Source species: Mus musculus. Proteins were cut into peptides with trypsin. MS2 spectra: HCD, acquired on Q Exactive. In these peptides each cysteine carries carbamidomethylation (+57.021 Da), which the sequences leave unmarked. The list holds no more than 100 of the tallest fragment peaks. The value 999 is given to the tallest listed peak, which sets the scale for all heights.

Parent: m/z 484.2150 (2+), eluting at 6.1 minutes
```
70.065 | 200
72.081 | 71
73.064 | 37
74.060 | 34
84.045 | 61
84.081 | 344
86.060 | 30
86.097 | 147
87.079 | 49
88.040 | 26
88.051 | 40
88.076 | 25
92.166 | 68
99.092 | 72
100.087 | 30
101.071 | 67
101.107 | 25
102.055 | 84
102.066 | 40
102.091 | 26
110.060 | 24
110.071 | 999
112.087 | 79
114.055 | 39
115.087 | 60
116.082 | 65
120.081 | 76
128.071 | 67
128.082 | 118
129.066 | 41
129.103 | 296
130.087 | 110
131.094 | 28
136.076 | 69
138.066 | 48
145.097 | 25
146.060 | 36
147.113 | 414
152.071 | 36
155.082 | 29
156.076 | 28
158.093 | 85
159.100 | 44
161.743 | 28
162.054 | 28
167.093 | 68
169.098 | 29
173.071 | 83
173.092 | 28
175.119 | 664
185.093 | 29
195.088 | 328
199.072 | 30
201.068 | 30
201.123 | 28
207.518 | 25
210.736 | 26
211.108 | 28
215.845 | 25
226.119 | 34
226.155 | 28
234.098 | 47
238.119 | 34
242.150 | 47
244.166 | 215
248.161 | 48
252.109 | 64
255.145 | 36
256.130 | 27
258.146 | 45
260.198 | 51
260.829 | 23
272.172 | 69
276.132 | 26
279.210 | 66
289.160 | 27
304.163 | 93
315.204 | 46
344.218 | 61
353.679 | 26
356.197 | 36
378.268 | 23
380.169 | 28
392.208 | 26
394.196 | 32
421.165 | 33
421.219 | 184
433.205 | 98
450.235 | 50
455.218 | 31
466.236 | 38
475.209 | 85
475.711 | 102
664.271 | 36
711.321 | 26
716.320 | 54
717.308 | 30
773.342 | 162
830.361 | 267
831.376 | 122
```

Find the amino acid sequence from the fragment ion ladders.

A precursor at m/z 484.2150 with charge 2+ means a neutral mass of 966.415 Da.

Stepping through the y ions from the C-terminus, beginning from water plus a proton (19.018):
y1 175.119: +156.101 = R
y2 304.163: +129.044 = E
y3 433.205: +129.042 = E
y? 716.320: +283.115 = a gap consistent with P + W
y? 773.342: +57.022 = G
y? 830.361: +57.019 = G
MH+ exceeds the last y ion by 137.06, corresponding to H

The b ions, taken from the N-terminus, build up from a proton (1.007):
b2 195.088: +194.081 = a gap consistent with G + H
b3 252.109: +57.021 = G
b? 664.271: +412.162 = residues left unassigned
Remainder from the last b ion to MH+ minus water: 285.14 = a gap consistent with E + R, or V + W

Partial sequence: HGG[283.115]EER.

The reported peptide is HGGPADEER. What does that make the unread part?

283.115 = PAD (calculated 283.117)
Peptide mass: 966.416 Da (calculated).

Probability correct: 0.99
Interpreted peaks:
110.071  imm H
175.119  y1
195.088  b2
830.361  y8
70.065  imm P
773.342  y7
475.711  parent-H2O^2+ 13C
433.205  y3
304.163  y2
475.209  parent-H2O^2+
158.093  y1-NH3
102.055  imm E
112.087  imm R-NH3
167.093  a2
252.109  b3
84.045  imm E-H2O
716.320  y6
234.098  b3-H2O
664.271  b7
226.119  int GPA
88.040  imm D